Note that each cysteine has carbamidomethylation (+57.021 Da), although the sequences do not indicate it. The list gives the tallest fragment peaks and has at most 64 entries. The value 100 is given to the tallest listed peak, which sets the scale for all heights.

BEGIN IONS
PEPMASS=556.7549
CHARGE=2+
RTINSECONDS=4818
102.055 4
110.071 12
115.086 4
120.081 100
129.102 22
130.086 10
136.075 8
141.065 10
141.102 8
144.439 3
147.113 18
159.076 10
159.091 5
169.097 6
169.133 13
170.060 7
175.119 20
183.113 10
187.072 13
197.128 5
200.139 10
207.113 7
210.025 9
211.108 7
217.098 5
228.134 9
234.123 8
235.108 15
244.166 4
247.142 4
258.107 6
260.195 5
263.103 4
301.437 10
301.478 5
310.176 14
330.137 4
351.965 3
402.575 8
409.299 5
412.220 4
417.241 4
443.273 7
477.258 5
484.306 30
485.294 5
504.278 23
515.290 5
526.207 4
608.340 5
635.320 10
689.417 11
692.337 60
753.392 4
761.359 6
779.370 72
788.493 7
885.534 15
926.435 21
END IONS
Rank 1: ADFSGMSLER (prob. 99%)
Calculated mass: 1111.4968 Da
Precursor mass error: -1.4 ppm
Cleavages seen: 7 of 9
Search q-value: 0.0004
Residues the ladder does not order: A1-D2, L8-E9
Identified fragments: 120.081 (immonium F), 779.370 (y7), 692.337 (y6), 504.278 (y4), 926.435 (y8), 175.119 (y1), 235.108 (int. FS), 187.072 (b2), 159.076 (a2), 635.320 (y5), 207.113 (int. FS-CO), 761.359 (y7-H2O), 217.098 (int. FS-H2O), 263.103 (int. DF), 102.055 (immonium E), 417.241 (y3)

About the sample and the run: Sample species: Sus scrofa domesticus. enzyme=trypsin. The measurements used Q Exactive HF as the mass spectrometer and HCD for fragmentation.